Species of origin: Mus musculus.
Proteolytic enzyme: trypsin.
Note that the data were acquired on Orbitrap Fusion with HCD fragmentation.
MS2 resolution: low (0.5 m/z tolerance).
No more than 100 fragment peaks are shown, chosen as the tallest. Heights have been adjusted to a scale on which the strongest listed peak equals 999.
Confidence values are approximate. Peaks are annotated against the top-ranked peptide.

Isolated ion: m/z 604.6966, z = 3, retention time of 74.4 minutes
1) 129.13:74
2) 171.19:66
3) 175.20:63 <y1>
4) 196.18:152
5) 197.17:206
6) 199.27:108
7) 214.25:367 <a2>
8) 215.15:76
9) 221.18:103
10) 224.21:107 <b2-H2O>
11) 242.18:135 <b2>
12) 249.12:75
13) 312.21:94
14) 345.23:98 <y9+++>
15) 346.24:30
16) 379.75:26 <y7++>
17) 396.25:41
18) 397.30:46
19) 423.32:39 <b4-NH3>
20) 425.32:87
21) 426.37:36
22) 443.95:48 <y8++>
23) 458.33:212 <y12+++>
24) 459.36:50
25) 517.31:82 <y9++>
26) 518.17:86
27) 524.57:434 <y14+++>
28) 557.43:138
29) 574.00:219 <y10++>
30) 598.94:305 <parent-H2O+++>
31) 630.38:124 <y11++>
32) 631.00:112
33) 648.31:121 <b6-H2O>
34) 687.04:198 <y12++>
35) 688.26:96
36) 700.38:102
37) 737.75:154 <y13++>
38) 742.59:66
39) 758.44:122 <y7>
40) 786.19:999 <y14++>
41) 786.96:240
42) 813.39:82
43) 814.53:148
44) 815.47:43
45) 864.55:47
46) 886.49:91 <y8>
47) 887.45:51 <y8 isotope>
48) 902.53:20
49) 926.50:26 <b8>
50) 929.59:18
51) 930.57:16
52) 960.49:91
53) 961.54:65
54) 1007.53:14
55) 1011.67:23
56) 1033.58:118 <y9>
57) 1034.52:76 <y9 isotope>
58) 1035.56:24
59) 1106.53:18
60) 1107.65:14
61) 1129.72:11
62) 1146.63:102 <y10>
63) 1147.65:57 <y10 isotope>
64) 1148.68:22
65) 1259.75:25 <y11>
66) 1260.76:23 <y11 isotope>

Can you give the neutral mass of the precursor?
It comes to 1811.068 Da, via (m/z − 1.00728) × 3.

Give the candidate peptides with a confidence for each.
QLPTLILFQGGKEVIR (very strong)

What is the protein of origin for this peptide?
Thioredoxin-related transmembrane protein 2 (Tmx2, Q9D710), residues 216 to 231.

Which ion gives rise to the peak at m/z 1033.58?
The ion at m/z 1033.58 is y9, corresponding to the last 9 residues (FQGGKEVIR), charge 1+.